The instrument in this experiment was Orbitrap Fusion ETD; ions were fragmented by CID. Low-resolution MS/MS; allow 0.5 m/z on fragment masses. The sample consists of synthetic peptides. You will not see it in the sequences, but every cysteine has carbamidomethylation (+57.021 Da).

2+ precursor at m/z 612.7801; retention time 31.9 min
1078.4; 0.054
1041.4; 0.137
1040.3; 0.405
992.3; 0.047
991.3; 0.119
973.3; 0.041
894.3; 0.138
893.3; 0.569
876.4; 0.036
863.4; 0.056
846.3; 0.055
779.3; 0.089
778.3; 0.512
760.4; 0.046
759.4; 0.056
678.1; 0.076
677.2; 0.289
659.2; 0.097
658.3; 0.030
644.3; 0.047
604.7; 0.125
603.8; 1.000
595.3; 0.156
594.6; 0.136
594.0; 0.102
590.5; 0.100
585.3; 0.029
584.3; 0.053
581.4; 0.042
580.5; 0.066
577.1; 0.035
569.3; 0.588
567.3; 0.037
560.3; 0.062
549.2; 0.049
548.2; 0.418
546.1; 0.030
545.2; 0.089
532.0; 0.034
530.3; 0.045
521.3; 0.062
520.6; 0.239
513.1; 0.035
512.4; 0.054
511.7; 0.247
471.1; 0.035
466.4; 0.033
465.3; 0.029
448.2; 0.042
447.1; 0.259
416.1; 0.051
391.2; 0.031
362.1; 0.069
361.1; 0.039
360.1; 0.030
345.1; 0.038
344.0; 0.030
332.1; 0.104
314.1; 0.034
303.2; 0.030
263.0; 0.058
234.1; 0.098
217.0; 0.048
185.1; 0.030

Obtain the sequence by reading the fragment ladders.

The neutral mass calculated from the precursor m/z 612.7801 and charge 2+ is 1223.546 Da.

We read the y series from the C-terminus, starting from water plus a proton (19.018):
y2 234.1: +215.1 = a gap that may be K/Q + S, or N + T (this step gives no order)
y3 362.1: +128.0 = K/Q
y4 548.2: +186.1 = W
y6 778.3: +230.1 = a gap that may be D + D, or E + T, or M + V (this step gives no order)
y7 893.3: +115.0 = D
y8 1040.3: +147.0 = F
From the last y ion to the intact peptide (MH+): 184.3 = a gap that may be A + L/I, or P + S (this step gives no order)

Reading the b ions from the N-terminus, with a proton (1.007) as the start:
b2 185.1: +184.1 = a gap that may be A + L/I, or P + S (this step gives no order)
b3 332.1: +147.0 = F
b4 447.1: +115.0 = D
b 863.4: +416.3 = an open gap
b 991.3: +127.9 = K/Q
b 1078.4: +87.1 = S
Remainder from the last b ion to MH+ minus water: 128.1 = K/Q

Result: [184.1 Da]FD[230.1 Da]W(K/Q)S(K/Q), incomplete where a mass is shown.

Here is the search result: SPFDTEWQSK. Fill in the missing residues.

- SP: calculated 184.085, observed 184.1
- TE: calculated 230.090, observed 230.1
The peptide's calculated mass is 1223.546 Da.

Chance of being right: 99%
Matched peaks: [(603.8, "precursor-H2O^2"), (569.3, "y9^2"), (893.3, "y7"), (778.3, "y6"), (548.2, "y4"), (1040.3, "y8"), (677.2, "b6 or y5"), (447.1, "b4"), (511.7, "y8-H2O^2"), (520.6, "y8^2"), (894.3, "y7 M+1"), (1041.4, "y8 M+1"), (991.3, "b8"), (332.1, "b3"), (234.1, "y2"), (659.2, "b6-H2O or y5-H2O"), (779.3, "y6 M+1"), (362.1, "y3"), (863.4, "b7"), (1078.4, "b9"), (549.2, "y4 M+1"), (217.0, "y2-NH3"), (992.3, "b8 M+1"), (448.2, "b4 M+1"), (973.3, "b8-H2O"), (345.1, "y3-NH3"), (314.1, "b3-H2O"), (185.1, "b2"), (344.0, "y3-H2O")]